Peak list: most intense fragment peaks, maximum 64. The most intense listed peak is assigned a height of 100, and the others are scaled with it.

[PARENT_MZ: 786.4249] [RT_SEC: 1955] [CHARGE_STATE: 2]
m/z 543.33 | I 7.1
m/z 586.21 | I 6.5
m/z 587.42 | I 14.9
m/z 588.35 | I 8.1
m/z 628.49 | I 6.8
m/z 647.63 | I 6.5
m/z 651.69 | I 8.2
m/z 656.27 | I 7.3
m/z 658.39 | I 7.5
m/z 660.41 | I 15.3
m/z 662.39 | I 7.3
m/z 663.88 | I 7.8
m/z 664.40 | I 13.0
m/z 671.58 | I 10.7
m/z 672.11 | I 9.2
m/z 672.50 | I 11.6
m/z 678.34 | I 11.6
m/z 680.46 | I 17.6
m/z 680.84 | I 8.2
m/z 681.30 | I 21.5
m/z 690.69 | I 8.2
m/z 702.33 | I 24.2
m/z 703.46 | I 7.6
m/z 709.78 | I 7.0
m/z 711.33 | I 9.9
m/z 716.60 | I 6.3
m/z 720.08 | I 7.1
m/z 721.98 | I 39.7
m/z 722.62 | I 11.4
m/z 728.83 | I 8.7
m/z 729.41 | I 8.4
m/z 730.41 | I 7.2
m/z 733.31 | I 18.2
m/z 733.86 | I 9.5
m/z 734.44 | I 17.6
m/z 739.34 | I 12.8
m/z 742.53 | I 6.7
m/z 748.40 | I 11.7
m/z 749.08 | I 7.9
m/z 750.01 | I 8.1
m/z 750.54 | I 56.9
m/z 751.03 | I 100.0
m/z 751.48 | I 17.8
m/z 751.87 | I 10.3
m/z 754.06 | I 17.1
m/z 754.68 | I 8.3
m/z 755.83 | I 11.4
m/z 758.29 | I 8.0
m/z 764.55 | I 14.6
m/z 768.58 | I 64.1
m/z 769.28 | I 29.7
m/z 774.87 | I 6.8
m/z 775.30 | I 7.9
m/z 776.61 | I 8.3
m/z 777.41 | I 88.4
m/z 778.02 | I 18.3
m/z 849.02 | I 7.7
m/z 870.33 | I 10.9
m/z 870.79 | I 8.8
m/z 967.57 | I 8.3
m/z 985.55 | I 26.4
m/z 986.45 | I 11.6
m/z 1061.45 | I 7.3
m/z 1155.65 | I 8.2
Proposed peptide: EIRKEVDDAVAQAK [very high]
Modifications: none
Explained intensity: 25%
Bond coverage: 5 of 13
Observed mass: 1570.835 Da
Order taken from the database: I2-E5, V6-D7, A9-V10, A11-K14
Explained peaks: 587.42 y6 | 628.49 a5 | 656.27 b5 | 702.33 y7 | 703.46 y7 iso1 | 721.98 y13(2+) | 777.41 precursor-H2O(2+) | 870.33 b7 | 967.57 b8-H2O | 985.55 b8 | 986.45 b8 iso1 | 1155.65 b10

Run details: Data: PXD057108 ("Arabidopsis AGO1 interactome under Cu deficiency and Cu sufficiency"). Organism of origin: Arabidopsis thaliana. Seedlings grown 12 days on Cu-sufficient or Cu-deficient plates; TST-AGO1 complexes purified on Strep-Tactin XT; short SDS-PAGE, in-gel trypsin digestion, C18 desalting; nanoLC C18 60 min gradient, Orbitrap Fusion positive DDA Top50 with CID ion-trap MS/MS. The protease used was trypsin. Run on Orbitrap Fusion, fragmented with CID. Fragments were measured at unit resolution, so match them within 0.5 m/z.